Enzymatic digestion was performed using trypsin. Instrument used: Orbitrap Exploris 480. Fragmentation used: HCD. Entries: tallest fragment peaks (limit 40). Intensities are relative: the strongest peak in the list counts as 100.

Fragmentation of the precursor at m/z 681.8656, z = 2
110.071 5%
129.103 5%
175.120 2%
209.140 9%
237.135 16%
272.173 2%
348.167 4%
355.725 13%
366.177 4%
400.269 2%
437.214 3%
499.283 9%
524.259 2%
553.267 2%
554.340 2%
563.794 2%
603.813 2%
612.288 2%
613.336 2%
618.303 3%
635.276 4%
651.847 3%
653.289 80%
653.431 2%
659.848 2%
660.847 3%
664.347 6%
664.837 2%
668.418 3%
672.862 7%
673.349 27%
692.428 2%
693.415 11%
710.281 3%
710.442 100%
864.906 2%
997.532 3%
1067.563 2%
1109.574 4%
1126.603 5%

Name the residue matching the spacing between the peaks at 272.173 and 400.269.
With a residue mass of 128.095, lysine (K) matches the gap of 128.096.

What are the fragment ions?
imm H at 110.071, y1 at 175.120, a2 at 209.140, b2 at 237.135, y2 at 272.173, b3-H2O at 348.167, y6^2 at 355.725, b3 at 366.177, y3 at 400.269, b4 at 437.214, y9^2 at 499.283, y11^2 at 613.336, b6-H2O at 635.276, b6 at 653.289, p-H2O^2 at 672.862, p-NH3^2 at 673.349, y6-NH3 at 693.415, y6 at 710.442, y10-NH3 at 1109.574, y10 at 1126.603

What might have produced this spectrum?
#1 HVEATDPGRKPR (0.99)